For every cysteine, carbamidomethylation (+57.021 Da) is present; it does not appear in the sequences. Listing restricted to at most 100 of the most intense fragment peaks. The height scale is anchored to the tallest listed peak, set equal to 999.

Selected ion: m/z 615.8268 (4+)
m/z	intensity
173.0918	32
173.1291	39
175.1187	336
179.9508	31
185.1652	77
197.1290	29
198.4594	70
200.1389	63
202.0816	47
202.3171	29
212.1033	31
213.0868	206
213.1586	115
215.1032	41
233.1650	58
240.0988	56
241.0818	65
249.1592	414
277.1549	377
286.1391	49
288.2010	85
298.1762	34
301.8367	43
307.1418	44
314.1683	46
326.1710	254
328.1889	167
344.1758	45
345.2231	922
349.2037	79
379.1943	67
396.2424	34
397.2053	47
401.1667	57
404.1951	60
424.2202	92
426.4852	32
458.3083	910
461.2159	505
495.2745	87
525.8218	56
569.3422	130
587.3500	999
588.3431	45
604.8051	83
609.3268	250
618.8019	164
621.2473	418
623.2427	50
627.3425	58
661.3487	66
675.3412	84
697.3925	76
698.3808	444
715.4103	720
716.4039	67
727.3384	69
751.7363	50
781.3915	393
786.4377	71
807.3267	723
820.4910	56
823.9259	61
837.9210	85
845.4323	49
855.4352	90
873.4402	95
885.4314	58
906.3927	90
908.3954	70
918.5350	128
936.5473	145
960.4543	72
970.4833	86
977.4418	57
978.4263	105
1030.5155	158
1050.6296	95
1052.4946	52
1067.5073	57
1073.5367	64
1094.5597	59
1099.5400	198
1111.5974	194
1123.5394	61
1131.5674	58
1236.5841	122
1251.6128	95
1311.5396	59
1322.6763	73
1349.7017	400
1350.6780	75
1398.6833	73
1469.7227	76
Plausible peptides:
#1 IYFAKFDVDHLPDLAQELGIR, 99%
Mods: none; Error: -2.8 ppm; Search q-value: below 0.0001; Source protein: Thioredoxin domain-containing protein (SMACR_04684, A0A8S8ZNI7); Residues: 91-111; Protein's organism: Sordaria macrospora
Annotation:
| m/z | ion |
|---|---|
| 175.1187 | y1 |
| 200.1389 | internal AK |
| 213.0868 | internal PD |
| 215.1032 | internal DV |
| 249.1592 | a2 |
| 277.1549 | b2 |
| 288.2010 | y2 |
| 326.1710 | internal LPD |
| 345.2231 | y3 |
| 349.2037 | y6-H2O^2+ |
| 397.2053 | internal PDLA |
| 424.2202 | b3 |
| 458.3083 | y4 |
| 569.3422 | y5-H2O |
| 587.3500 | y5 |
| 618.8019 | b10^2+ |
| 675.3412 | b11^2+ |
| 697.3925 | y6-H2O |
| 698.3808 | y6-NH3 |
| 715.4103 | y6 |
| 781.3915 | b13^2+ |
| 786.4377 | y7 |
| 837.9210 | b14^2+ |
| 873.4402 | b15^2+ |
| 885.4314 | b7 |
| 1094.5597 | y10-NH3 |
| 1099.5400 | b9 |
| 1111.5974 | y10 |
| 1236.5841 | b10 |
| 1349.7017 | b11 |

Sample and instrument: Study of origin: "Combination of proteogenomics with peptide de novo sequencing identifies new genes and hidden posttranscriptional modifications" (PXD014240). The sample is from Sordaria macrospora. The sample: strain: R19027 (wild type); genotype: wild type; genome: PRJNA391581; material: mycelium; time: 7 days; medium: BMM liquid medium; method: trypsin digestion, pH 8. The digestion used trypsin.